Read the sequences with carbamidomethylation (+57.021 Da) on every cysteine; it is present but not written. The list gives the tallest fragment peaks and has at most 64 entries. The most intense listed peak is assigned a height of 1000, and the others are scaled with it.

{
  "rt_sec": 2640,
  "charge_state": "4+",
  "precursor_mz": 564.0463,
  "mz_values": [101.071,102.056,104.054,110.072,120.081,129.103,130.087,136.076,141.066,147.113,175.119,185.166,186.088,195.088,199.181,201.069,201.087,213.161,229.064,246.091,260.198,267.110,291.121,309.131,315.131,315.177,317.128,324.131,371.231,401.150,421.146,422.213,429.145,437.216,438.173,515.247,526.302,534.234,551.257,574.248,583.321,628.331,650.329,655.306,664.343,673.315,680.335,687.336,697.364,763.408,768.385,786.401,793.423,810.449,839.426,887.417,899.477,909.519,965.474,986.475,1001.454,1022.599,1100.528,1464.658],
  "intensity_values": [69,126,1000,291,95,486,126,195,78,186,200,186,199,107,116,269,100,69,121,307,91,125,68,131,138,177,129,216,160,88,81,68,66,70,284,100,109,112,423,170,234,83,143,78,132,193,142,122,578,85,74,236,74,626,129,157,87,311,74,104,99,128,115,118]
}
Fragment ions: 147.11 (y1), 260.20 (y2), 526.30 (y4), 583.32 (y5), 697.36 (y6), 810.45 (y7), 909.52 (y8), 1022.60 (y9), 246.09 (b2), 317.13 (b3), 129.10 (y1-H2O), 130.09 (y1-NH3), 371.23 (y3-H2O), 680.34 (y6-NH3), 793.42 (y7-NH3), 229.06 (b2-NH3), 429.15 (b4-NH3), 185.17 (int(VL-CO)), 186.09 (int(NA)), 195.09 (int(GH)), 201.09 (int(AE)), 213.16 (int(VL)), 267.11 (int(HE)), 309.13 (int(NGH)), 315.13 (int(NAE)), 324.13 (int(GHE)), 422.21 (int(INGH)), 437.22 (int(GHEI)), 438.17 (int(NGHE)), 102.06 (E immonium), 104.05 (M immonium), 110.07 (H immonium)
Putative peptide: MNAEIGTKGDDVLVINGHEIK (0.99)
Modifications: none | Cleavages seen: 10 of 20 | Stretches of unproven order: M1-N2, E4-V12, H18-E19

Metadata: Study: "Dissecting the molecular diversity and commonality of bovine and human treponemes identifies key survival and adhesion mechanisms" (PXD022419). Conditions of this sample: material: cell pellet. For digestion, trypsin was used. Mass spectrometer: Q Exactive.